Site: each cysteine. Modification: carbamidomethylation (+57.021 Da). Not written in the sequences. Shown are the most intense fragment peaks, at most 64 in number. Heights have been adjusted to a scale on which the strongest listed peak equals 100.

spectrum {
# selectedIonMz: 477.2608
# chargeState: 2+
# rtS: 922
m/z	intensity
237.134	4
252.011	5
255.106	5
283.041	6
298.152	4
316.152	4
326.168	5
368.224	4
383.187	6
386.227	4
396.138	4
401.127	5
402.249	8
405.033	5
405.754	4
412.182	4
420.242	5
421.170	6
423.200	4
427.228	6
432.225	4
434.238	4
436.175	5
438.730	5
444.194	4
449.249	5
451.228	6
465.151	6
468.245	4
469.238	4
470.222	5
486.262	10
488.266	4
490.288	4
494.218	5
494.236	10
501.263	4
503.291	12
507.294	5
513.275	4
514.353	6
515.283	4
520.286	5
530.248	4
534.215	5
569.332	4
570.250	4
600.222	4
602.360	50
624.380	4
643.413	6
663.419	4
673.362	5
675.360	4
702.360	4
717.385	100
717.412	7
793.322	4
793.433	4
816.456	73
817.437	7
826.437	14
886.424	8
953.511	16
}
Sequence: HVDVTNIR (firm, 99%)
Modified residues: none
Formula: C40H68N14O13
Calculated mass: 952.5090 Da
Matched intensity: 50%
Cleavages seen: 5 of 7
Stretches of unproven order: N6-R8
Explained peaks:
402.25 y3 +NIR
503.29 y4 +T
602.36 y5 +V
717.39 y6 +D
816.46 y7 +V
237.13 b2 +HV
451.23 b4 +DV
486.26 y4-NH3
953.51 p

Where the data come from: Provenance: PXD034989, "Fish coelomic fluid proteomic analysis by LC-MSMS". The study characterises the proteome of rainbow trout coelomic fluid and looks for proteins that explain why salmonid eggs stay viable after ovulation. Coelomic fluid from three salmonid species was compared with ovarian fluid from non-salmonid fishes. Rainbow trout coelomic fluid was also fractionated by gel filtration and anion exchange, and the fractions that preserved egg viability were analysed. Proteins were cut into peptides with trypsin. Instrument | timsTOF Pro.